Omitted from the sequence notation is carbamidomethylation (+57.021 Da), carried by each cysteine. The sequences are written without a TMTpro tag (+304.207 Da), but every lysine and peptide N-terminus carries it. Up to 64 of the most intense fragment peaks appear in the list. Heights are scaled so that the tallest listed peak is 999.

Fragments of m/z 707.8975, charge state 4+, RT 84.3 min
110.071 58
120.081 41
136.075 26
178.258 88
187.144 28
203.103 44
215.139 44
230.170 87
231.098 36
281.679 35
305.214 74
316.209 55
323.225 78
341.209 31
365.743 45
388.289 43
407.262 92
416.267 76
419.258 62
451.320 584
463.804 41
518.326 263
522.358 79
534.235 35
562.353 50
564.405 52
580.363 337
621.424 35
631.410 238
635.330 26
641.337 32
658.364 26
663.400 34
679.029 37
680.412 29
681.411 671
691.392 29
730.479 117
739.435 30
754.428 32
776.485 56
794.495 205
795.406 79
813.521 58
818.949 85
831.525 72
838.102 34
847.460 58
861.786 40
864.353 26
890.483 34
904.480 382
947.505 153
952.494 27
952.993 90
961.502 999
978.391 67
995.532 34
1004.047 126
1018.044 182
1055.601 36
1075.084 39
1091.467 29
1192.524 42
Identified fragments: 451.32 is y(1) | 580.36 is y(2) | 681.41 is y(3) | 341.21 is y(3)++ | 794.50 is y(4) | 419.26 is b(1) | 518.33 is b(2) | 631.41 is b(3) | 730.48 is b(4) | 831.53 is b(5) | 754.43 is b(10)++ | 818.95 is b(11)++ | 847.46 is b(12)++ | 904.48 is b(13)++ | 961.50 is b(14)++ | 1018.04 is b(15)++ | 562.35 is y(2)-H2O | 281.68 is y(2)-H2O++ | 663.40 is y(3)-H2O | 776.49 is y(4)-H2O | 813.52 is b(5)-H2O | 952.49 is b(14)-H2O++ | 952.99 is b(14)-NH3++ | 187.14 is internal TL-CO | 203.10 is internal TE-CO | 215.14 is internal TL | 231.10 is internal TE | 136.08 is imm(Y) | 305.21 is whole tag
Match: NVLVTLYERDEGNNLLTEK
Posterior probability: 99%
Alternative assignments: nothing close
Modifications: only the fixed ones; Elemental formula: C112[13C]14H208N28[15N]4O40; Matched intensity: 73%; Backbone bonds with an ion: 14 of 18; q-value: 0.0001

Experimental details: Species of origin: Mus musculus. Sample conditions: material: heart. Digest: trypsin. Spectra were acquired by HCD fragmentation; the instrument was Orbitrap Fusion Lumos.